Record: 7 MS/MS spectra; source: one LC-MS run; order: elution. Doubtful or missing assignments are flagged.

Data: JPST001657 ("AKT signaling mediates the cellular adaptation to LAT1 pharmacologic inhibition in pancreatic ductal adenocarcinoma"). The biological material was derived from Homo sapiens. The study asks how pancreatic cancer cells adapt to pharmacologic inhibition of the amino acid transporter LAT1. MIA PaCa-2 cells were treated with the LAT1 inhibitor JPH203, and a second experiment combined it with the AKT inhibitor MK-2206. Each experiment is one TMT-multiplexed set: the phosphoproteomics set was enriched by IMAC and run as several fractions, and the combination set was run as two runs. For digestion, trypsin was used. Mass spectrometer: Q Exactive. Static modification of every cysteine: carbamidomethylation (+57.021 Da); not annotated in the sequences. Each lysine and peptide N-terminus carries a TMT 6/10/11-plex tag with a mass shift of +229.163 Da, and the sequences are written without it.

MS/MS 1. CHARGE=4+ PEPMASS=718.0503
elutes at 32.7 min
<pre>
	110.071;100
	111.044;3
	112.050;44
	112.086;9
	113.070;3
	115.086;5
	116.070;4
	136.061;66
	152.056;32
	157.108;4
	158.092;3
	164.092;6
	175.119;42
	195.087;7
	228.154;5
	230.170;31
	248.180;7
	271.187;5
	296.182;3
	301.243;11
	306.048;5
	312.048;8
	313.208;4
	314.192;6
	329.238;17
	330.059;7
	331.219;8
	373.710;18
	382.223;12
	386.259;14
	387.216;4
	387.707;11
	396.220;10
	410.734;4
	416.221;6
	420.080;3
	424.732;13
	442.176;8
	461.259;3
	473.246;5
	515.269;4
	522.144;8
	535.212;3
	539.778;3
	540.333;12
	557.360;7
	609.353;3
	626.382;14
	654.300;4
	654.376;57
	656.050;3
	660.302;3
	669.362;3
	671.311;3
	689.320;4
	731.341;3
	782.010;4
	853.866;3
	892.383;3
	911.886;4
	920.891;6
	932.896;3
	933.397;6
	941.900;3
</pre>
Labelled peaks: y1+ (175.119), y2+ (331.219), b1+ (329.238), b2+ (386.259), b4+ (540.333), b5+ (654.376), b6++ (396.220), b7++ (424.732), b9++ (539.778), y1-H2O+ (157.108), y1-NH3+ (158.092), y2-H2O+ (313.208), y2-NH3+ (314.192), y4-H3PO4+ (515.269), y6-H3PO4+ (731.341), y8-H3PO4+ (933.397), b6-H2O++ (387.216), b6-NH3++ (387.707), b7-NH3++ (416.221), a1+ (301.243), a5+ (626.382), int(HG) (195.087), imm H (110.071), imm R-NH3 (112.086), whole tag (230.170)
Likeliest peptide: VGPGNHGTEGS[Phospho]GGERHSDTDS[Phospho]DRR (prob. 45%) / VGPGNHGT[Phospho]EGSGGERHSDTDS[Phospho]DRR (prob. 20%) / VGPGNHGTEGSGGERHS[Phospho]DTDS[Phospho]DRR (prob. 15%) / VGPGNHGTEGS[Phospho]GGERHSDT[Phospho]DSDRR (prob. 5%)
These differ only in where the modification sits.
Neutral mass: 2868.172 Da

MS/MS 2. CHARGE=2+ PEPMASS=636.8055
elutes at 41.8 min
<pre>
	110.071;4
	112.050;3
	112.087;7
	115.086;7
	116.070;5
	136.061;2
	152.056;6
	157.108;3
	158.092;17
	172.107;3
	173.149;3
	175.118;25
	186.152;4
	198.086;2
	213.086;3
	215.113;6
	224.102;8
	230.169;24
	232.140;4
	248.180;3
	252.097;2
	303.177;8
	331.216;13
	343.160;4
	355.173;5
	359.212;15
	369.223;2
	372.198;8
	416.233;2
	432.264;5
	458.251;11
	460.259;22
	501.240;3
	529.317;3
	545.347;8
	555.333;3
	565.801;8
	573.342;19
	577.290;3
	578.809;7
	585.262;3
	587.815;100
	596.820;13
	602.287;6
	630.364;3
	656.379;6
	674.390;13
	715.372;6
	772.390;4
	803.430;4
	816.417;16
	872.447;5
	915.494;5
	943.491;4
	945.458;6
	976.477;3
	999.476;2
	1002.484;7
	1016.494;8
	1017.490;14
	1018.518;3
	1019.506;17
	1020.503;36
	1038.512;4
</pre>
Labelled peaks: y1+ (175.118), y2+ (232.140), y3+ (303.177), b1+ (359.212), b2+ (460.259), b3+ (573.342), b4+ (674.390), b5+ (803.430), y1-H2O+ (157.108), y1-NH3+ (158.092), y2-NH3+ (215.113), y4-H3PO4+ (372.198), y5-H3PO4+ (501.240), y6-H3PO4+ (602.287), y7-H3PO4+ (715.372), y8-H3PO4+ (816.417), b3-H2O+ (555.333), b4-H2O+ (656.379), b6-H3PO4+ (872.447), b7-H3PO4+ (943.491), a1+ (331.216), a2+ (432.264), a3+ (545.347), precursor-H3PO4++ (587.815), imm R-NH3 (112.087), whole tag (230.169)
Likeliest peptide: ETITES[Phospho]AGR (prob. 99%)
Monoisotopic mass: 1271.5962 Da | Backbone bonds with an ion: 8 of 8 | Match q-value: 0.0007 | Neutral mass: 1271.596 Da

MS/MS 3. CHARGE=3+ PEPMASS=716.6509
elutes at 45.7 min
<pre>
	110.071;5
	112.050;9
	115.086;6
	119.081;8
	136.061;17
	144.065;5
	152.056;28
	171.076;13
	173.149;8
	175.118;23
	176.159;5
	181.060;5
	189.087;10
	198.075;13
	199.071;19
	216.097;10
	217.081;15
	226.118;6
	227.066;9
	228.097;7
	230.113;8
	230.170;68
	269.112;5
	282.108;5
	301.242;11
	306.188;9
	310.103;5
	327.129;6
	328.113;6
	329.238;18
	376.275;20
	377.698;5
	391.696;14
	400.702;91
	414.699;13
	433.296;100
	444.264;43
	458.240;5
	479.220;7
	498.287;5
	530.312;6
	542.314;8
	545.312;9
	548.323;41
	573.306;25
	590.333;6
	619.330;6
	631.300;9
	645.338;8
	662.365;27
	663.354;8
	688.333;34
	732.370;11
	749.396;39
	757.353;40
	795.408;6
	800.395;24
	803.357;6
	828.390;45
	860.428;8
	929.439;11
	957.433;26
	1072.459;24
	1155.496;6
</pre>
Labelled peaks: y1+ (376.275), y2+ (433.296), y3+ (548.323), y4+ (662.365), y5+ (749.396), b1+ (329.238), b2+ (444.264), b3+ (573.306), b4+ (688.333), y3-H2O+ (530.312), y4-NH3+ (645.338), y5-NH3+ (732.370), y6-NH3+ (860.428), b5-H3PO4+ (757.353), b6-H3PO4+ (828.390), b7-H3PO4+ (957.433), b8-H3PO4+ (1072.459), a1+ (301.242), a3+ (545.312), int(DT-CO) (189.087), int(DT-H2O) (199.071), int(QS) (216.097), int(DT) (217.081), int(TQ) (230.113), whole tag (230.170)
Likeliest peptide: VDEDS[Phospho]AEDTQSNDGK (prob. 99%)
Monoisotopic mass: 2146.9309 Da | Backbone bonds with an ion: 9 of 14 | Neutral mass: 2146.931 Da

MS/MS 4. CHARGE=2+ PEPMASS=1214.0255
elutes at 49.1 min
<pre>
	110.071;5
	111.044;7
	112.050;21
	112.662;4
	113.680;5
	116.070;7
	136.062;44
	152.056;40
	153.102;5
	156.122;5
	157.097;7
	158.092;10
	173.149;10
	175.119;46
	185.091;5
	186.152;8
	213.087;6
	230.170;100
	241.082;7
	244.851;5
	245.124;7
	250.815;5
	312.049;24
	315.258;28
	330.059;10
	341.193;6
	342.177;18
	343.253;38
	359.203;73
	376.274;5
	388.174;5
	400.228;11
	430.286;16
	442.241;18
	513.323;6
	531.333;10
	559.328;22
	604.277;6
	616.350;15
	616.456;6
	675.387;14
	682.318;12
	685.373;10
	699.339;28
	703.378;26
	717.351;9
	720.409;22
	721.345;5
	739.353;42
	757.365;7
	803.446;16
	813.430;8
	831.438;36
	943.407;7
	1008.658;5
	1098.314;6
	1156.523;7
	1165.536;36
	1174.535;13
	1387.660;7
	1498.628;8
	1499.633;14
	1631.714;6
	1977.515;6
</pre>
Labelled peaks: y1+ (175.119), y3+ (359.203), b1+ (343.253), b2+ (430.286), b3+ (559.328), b4+ (616.350), b5+ (703.378), b6+ (831.438), y1-NH3+ (158.092), y2-NH3+ (245.124), y3-H2O+ (341.193), y3-NH3+ (342.177), y4-H3PO4+ (442.241), y6-H3PO4+ (699.339), y8-H3PO4+ (943.407), y13-H3PO4+ (1498.628), b5-H2O+ (685.373), b6-H2O+ (813.430), a1+ (315.258), a3+ (531.333), a5+ (675.387), a6+ (803.446), int(PS-CO) (157.097), int(PS) (185.091), whole tag (230.170), y13-H3PO4+ iso1 (1499.633)
Likeliest peptide: LSEGSQPAEEEEDQET[Phospho]PSR (prob. 99%)
Monoisotopic mass: 2426.0325 Da | Backbone bonds with an ion: 8 of 18 | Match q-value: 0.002 | Neutral mass: 2426.036 Da

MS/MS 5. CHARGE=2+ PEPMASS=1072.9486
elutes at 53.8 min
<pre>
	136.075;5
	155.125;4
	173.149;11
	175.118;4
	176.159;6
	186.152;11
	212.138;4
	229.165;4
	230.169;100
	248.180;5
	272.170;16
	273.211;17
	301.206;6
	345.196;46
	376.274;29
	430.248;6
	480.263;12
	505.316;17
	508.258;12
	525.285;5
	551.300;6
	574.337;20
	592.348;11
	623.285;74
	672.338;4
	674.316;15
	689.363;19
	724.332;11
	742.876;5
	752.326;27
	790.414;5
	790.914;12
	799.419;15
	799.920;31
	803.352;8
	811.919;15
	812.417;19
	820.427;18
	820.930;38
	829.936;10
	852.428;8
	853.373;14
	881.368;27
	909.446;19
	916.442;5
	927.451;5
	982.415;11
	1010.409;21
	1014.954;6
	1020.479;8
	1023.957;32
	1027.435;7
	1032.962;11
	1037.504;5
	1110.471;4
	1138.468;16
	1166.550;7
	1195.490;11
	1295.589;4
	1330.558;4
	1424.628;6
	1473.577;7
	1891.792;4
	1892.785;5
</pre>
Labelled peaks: y1+ (376.274), y2+ (505.316), b1+ (345.196), b2+ (508.258), b3+ (623.285), b4+ (752.326), b5+ (881.368), b6+ (1010.409), b7+ (1138.468), b8+ (1195.490), b10+ (1473.577), y3-H3PO4+ (574.337), y4-H3PO4+ (689.363), y5-H3PO4+ (852.428), y6-H3PO4+ (909.446), y7-H3PO4+ (1037.504), y8-H3PO4+ (1166.550), y9-H3PO4+ (1295.589), y10-H3PO4+ (1424.628), a2+ (480.263), a4+ (724.332), a5+ (853.373), a6+ (982.415), a7+ (1110.471), precursor-H3PO4++ (1023.957), imm Y (136.075), whole tag (230.169)
Likeliest peptide: DYDEEEQGYDS[Phospho]EK (prob. 99%)
Monoisotopic mass: 2143.8877 Da | Backbone bonds with an ion: 11 of 12 | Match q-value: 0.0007 | Neutral mass: 2143.883 Da

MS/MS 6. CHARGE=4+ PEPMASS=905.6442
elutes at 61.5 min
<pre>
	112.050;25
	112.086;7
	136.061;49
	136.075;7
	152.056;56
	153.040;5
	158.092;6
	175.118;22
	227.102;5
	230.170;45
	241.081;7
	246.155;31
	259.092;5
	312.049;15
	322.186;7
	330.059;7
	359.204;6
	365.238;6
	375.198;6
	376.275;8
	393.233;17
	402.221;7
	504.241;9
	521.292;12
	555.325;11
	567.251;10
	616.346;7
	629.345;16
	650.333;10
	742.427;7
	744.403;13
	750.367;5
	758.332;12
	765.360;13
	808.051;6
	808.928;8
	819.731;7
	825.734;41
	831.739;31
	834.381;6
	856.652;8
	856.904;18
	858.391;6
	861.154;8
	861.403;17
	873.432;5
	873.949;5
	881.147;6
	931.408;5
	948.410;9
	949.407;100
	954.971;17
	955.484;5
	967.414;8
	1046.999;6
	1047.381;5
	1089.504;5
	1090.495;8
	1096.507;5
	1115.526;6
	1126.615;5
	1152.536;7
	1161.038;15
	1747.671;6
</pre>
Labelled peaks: y1+ (175.118), y2+ (246.155), y3+ (375.198), y4+ (504.241), y8++ (616.346), y10++ (744.403), y11++ (808.928), y13++ (954.971), y18+++ (858.391), b1+ (393.233), b2+ (521.292), b3+ (650.333), b4+ (765.360), b6+ (1047.381), y1-NH3+ (158.092), y15-H3PO4++ (1046.999), b5-H3PO4+ (834.381), b6-H3PO4+ (949.407), a1+ (365.238), precursor-H3PO4++++ (881.147), imm R-NH3 (112.086), imm Y (136.075), whole tag (230.170)
Likeliest peptide: YQEDS[Phospho]DPERS[Phospho]DYEEQQLQKEEEAR (prob. 95%)
Monoisotopic mass: 3618.5442 Da | Backbone bonds with an ion: 13 of 23 | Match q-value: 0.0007 | Neutral mass: 3618.548 Da

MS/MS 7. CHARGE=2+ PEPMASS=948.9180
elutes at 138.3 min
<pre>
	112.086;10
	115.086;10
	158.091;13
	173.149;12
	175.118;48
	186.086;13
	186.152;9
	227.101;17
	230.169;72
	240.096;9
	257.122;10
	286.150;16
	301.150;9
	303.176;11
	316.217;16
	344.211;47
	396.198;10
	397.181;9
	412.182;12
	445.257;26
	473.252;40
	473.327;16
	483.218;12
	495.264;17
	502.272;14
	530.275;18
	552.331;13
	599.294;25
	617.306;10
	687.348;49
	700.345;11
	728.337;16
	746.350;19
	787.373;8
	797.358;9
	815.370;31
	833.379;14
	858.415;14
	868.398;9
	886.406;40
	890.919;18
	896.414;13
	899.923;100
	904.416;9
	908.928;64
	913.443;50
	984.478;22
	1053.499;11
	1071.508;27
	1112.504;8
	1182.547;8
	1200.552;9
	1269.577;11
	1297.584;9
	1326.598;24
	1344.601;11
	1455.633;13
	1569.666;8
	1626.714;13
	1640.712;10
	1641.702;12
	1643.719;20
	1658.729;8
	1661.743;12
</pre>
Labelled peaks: y1+ (175.118), y2+ (303.176), y4+ (502.272), y6+ (687.348), y8+ (913.443), y9+ (984.478), b1+ (344.211), b2+ (473.252), b3+ (530.275), b4+ (617.306), b5+ (746.350), y1-NH3+ (158.091), y2-NH3+ (286.150), y8-NH3+ (896.414), y10-H3PO4+ (1053.499), y11-H3PO4+ (1182.547), y12-H3PO4+ (1269.577), y13-H3PO4+ (1326.598), y14-H3PO4+ (1455.633), b4-H2O+ (599.294), b5-H2O+ (728.337), b6-H3PO4+ (815.370), b7-H3PO4+ (886.406), b9-H3PO4+ (1112.504), b11-H3PO4+ (1297.584), a1+ (316.217), a2+ (445.257), precursor-H3PO4++ (899.923), int(GQ) (186.086), int(PE) (227.101), int(QQ) (257.122), int(PEGQ) (412.182), int(PEGQA) (483.218), imm R-NH3 (112.086), whole tag (230.169)
Likeliest peptide: NEGSES[Phospho]APEGQAQQR (prob. 80%) / NEGS[Phospho]ESAPEGQAQQR (prob. 20%)
These differ only in where the modification sits.
Neutral mass: 1895.821 Da